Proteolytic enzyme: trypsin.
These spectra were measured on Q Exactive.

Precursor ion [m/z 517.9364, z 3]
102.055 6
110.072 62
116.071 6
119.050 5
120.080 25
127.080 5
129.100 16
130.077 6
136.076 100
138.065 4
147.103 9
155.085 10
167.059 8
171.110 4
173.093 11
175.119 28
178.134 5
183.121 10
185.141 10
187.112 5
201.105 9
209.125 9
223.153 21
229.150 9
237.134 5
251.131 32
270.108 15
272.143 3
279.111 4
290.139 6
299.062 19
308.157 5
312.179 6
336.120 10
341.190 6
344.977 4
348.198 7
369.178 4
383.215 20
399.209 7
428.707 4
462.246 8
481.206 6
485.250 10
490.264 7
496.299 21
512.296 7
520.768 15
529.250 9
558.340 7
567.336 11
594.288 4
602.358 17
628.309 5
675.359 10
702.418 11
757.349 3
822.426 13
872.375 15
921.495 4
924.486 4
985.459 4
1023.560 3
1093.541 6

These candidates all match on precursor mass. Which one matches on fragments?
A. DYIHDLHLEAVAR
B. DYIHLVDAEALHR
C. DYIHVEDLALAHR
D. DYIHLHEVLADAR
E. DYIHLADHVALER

C, that is, DYIHVEDLALAHR. Matched b and y ions stand at 4 for A, 6 for B, 11 for C, 3 for D and 4 for E.

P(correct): 99%
Peak identities: 102.06: imm. E, 110.07: imm. H, 136.08: imm. Y, 175.12: y1+, 312.18: y2+, 383.22: y3+, 481.21: HVED internal, 496.30: y4+, 567.34: y5+, 628.31: b5+, 757.35: b6+, 872.38: b7+, 924.49: y8+, 985.46: b8+, 1023.56: y9+